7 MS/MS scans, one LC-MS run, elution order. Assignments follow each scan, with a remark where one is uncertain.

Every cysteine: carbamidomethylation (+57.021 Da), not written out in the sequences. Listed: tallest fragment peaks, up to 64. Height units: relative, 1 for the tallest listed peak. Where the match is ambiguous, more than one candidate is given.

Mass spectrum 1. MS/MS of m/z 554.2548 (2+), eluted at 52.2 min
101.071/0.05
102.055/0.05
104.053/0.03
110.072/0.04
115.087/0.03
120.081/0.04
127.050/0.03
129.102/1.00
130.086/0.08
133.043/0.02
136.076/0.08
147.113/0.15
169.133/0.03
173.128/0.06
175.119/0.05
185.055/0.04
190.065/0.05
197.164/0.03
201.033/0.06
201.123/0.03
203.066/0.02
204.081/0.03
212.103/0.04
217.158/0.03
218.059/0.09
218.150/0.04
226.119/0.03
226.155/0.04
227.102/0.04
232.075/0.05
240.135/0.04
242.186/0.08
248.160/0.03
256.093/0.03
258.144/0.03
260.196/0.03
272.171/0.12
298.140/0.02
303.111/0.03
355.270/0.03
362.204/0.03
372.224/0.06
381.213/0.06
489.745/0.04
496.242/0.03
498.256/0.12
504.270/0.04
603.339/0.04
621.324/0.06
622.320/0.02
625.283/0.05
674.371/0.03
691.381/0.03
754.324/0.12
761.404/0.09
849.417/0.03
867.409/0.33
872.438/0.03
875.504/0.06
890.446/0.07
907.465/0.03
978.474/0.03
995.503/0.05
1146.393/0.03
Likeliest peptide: GCESAVDELK
Estimated probability: 99%
Backbone bonds with an ion: 7 of 9; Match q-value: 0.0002; Species: Homo sapiens
Identified fragments: 147.113 (y(1)) | 260.196 (y(2)) | 504.270 (y(4)) | 603.339 (y(5)) | 674.371 (y(6)) | 761.404 (y(7)) | 890.446 (y(8)) | 218.059 (b(2)) | 129.102 (y(1)-18) | 130.086 (y(1)-17) | 872.438 (y(8)-18) | 190.065 (a(2)) | 102.055 (Imm-E) | 133.043 (Imm-C(cam))
Apparently also in the isolation window: IKIEEDYAK, charge 2, m/z 554.80; its peaks: 218.150 (y(2)) | 242.186 (b(2)) | 355.270 (b(3)) | 381.213 (y(3)) | 496.242 (y(4)) | 625.283 (y(5)) | 754.324 (y(6)) | 867.409 (y(7)) | 995.503 (y(8))

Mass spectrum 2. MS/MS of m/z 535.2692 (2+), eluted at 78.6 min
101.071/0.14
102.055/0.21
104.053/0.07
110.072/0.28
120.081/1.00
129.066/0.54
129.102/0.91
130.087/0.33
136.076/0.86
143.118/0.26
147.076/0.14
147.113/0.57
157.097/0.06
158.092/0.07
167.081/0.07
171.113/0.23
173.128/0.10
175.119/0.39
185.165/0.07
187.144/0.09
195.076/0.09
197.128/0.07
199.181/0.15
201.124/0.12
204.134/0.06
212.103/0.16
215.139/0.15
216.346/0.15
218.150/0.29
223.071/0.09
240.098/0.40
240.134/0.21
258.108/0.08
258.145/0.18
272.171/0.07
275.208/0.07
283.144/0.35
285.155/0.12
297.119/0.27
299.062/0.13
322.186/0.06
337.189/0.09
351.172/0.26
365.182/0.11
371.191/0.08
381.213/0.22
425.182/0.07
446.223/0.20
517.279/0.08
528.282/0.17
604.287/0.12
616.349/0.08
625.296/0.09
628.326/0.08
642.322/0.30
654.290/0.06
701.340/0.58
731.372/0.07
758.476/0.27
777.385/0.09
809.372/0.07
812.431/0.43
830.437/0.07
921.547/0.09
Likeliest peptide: EQGLNFYAK
Estimated probability: 99%
Backbone bonds with an ion: 6 of 8; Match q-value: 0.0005; Species: Homo sapiens
Identified fragments: 147.113 (y(1)) | 218.150 (y(2)) | 381.213 (y(3)) | 528.282 (y(4)) | 642.322 (y(5)) | 812.431 (y(7)) | 258.108 (b(2)) | 129.102 (y(1)-18) | 130.087 (y(1)-17) | 201.124 (y(2)-17) | 625.296 (y(5)-17) | 240.098 (b(2)-18) | 297.119 (b(3)-18) | 102.055 (a(1)) | 143.118 (int(GL-28)) | 171.113 (int(GL)) | 285.155 (int(GLN)) | 425.182 (int(NFY)) | 101.071 (Imm-Q) | 120.081 (Imm-F) | 136.076 (Imm-Y)

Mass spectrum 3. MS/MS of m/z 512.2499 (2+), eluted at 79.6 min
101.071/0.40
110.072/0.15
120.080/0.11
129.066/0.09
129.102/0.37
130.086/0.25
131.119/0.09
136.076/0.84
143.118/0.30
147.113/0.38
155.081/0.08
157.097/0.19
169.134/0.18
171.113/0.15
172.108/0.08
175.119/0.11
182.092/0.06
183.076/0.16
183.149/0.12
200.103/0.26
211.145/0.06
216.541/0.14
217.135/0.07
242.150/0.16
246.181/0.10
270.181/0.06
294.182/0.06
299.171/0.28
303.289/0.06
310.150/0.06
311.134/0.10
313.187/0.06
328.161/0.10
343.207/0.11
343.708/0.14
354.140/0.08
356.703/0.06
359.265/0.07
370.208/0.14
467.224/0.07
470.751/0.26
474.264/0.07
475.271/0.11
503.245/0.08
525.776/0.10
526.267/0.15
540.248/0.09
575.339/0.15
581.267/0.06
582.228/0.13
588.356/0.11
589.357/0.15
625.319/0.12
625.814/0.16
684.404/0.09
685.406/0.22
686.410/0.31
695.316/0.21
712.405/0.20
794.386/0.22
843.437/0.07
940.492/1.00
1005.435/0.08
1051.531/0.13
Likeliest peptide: QQNLDMFK
Estimated probability: 90%
Backbone bonds with an ion: 3 of 7; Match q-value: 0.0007; Species: Homo sapiens
Identified fragments: 147.113 (y(1)) | 294.182 (y(2)) | 540.248 (y(4)) | 129.102 (y(1)-18) | 130.086 (y(1)-17) | 354.140 (b(3)-17) | 467.224 (b(4)-17) | 581.267 (b(5)-18) | 101.071 (a(1)) | 503.245 (precursor-18^2) | 120.080 (Imm-F)
Apparently also in the isolation window: VGLQAQPMHSELVK, charge 3, m/z 512.95; its peaks: 157.097 (b(2)) | 246.181 (y(2)) | 270.181 (b(3)) | 359.265 (y(3)) | 575.339 (y(5)) | 843.437 (y(7)) | 940.492 (y(8))

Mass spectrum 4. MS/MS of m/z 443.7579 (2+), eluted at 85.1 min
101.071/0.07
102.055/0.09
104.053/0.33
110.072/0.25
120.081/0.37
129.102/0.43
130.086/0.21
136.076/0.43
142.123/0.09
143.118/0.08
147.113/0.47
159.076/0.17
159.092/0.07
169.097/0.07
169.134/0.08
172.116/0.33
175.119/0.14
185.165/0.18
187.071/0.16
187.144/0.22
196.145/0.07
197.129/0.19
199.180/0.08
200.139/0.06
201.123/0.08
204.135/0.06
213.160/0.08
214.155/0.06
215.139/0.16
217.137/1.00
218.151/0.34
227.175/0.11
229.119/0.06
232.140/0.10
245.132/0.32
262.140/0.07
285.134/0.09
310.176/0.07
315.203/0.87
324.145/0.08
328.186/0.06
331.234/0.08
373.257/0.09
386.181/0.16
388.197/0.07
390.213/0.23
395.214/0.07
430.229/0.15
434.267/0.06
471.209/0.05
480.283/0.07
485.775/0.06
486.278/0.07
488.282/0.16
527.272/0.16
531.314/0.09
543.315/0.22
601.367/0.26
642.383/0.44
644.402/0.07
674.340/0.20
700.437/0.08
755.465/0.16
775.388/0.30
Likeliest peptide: MLVIDPAK
Estimated probability: 99%
Backbone bonds with an ion: 7 of 7; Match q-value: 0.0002; Species: Homo sapiens
Identified fragments: 147.113 (y(1)) | 218.151 (y(2)) | 315.203 (y(3)) | 430.229 (y(4)) | 543.315 (y(5)) | 642.383 (y(6)) | 755.465 (y(7)) | 245.132 (b(2)) | 129.102 (y(1)-18) | 130.086 (y(1)-17) | 200.139 (y(2)-18) | 201.123 (y(2)-17) | 217.137 (a(2)) | 328.186 (int(VID)) | 104.053 (Imm-M)
Apparently also in the isolation window: ITFHWGK, charge 2, m/z 444.74; its peaks: 204.135 (y(2)) | 215.139 (b(2)) | 390.213 (y(3)) | 527.272 (y(4)) | 674.340 (y(5)) | 775.388 (y(6))

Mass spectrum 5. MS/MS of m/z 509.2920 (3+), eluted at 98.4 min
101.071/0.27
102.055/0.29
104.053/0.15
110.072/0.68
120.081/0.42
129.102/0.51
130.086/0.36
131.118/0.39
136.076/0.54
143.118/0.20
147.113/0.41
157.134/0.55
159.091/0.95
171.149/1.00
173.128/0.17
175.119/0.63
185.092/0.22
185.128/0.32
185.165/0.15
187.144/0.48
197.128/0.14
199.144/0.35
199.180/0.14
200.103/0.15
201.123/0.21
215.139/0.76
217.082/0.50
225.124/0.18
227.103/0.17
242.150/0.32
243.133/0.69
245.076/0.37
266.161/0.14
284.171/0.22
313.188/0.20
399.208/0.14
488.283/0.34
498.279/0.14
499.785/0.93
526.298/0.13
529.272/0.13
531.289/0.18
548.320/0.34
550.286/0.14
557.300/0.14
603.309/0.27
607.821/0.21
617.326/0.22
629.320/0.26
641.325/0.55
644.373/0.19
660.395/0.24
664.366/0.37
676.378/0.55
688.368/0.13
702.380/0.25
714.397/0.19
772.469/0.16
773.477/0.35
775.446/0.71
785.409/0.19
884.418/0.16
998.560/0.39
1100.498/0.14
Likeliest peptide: VSLLPDEQIVGISR
Estimated probability: 55%
Identified fragments: 175.119 (y(1)) | 772.469 (y(7)) | 557.300 (y(10)^2) | 101.071 (Imm-Q) | 102.055 (Imm-E)
Apparently also in the isolation window: LAQANGWGVMVSHR, charge 3, m/z 509.26; its peaks: 185.128 (b(2)) | 313.188 (b(3)) | 399.208 (y(3)) | 498.279 (y(4)) | 629.320 (y(5)) | 785.409 (y(7))

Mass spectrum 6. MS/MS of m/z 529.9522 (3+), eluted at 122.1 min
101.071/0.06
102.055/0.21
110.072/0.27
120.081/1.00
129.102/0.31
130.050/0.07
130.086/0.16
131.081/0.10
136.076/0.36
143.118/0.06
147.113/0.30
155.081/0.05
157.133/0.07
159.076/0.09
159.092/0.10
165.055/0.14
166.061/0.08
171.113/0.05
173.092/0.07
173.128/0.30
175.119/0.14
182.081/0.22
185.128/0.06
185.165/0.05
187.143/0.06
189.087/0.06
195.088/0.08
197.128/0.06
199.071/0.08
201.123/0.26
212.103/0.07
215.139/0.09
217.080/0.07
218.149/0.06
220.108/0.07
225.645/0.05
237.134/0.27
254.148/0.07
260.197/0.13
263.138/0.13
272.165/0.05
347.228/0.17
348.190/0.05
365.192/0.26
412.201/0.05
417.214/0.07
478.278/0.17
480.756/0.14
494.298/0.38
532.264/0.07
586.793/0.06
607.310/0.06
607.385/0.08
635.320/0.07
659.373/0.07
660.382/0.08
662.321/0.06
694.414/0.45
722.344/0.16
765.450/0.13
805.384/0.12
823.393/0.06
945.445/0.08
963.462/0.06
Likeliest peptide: VHQLEDTASIFSLK
Estimated probability: 99%
Backbone bonds with an ion: 11 of 13; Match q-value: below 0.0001; Species: Homo sapiens
Identified fragments: 147.113 (y(1)) | 260.197 (y(2)) | 347.228 (y(3)) | 494.298 (y(4)) | 607.385 (y(5)) | 694.414 (y(6)) | 765.450 (y(7)) | 237.134 (b(2)) | 365.192 (b(3)) | 478.278 (b(4)) | 722.344 (b(6)) | 823.393 (b(7)) | 412.201 (b(7)^2) | 129.102 (y(1)-18) | 130.086 (y(1)-17) | 805.384 (b(7)-18) | 963.462 (b(9)-18) | 131.081 (int(AS-28)) | 155.081 (int(TA-18)) | 159.076 (int(AS)) | 173.092 (int(TA)) | 173.128 (int(SI-28)) | 189.087 (int(DT-28)) | 199.071 (int(DT-18)) | 201.123 (int(SI)) | 217.080 (int(DT)) | 348.190 (int(SIF)) | 101.071 (Imm-Q) | 102.055 (Imm-E) | 110.072 (Imm-H) | 120.081 (Imm-F)

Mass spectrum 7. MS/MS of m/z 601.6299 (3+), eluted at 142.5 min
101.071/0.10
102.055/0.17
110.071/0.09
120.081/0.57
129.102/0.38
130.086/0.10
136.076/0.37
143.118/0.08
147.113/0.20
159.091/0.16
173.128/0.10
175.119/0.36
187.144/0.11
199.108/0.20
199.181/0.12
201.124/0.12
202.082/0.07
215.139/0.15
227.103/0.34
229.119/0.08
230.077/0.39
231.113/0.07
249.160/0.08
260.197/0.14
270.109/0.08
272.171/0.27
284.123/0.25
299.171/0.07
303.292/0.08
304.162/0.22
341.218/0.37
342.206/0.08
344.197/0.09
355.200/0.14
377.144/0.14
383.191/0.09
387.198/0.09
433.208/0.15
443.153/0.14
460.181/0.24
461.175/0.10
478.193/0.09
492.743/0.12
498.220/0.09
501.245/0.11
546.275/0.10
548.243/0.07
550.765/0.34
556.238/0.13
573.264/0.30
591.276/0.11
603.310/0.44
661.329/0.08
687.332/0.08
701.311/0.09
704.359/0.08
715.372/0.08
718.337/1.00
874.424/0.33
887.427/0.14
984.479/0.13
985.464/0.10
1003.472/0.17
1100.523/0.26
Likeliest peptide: WKDFELPGDTLYYR
Estimated probability: 90%
Backbone bonds with an ion: 5 of 13; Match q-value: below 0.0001; Species: Homo sapiens
Identified fragments: 175.119 (y(1)) | 501.245 (y(3)) | 715.372 (y(5)) | 887.427 (y(7)) | 984.479 (y(8)) | 492.743 (y(8)^2) | 102.055 (Imm-E) | 120.081 (Imm-F) | 136.076 (Imm-Y) | 159.091 (Imm-W)

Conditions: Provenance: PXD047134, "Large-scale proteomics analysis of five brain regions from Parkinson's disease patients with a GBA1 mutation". Taxon: Homo sapiens. The sample: material: brain tissue; clinical group: idiopathic Parkinson's disease. Cleaved with trypsin. Which instrument and fragmentation? Q Exactive HF and HCD.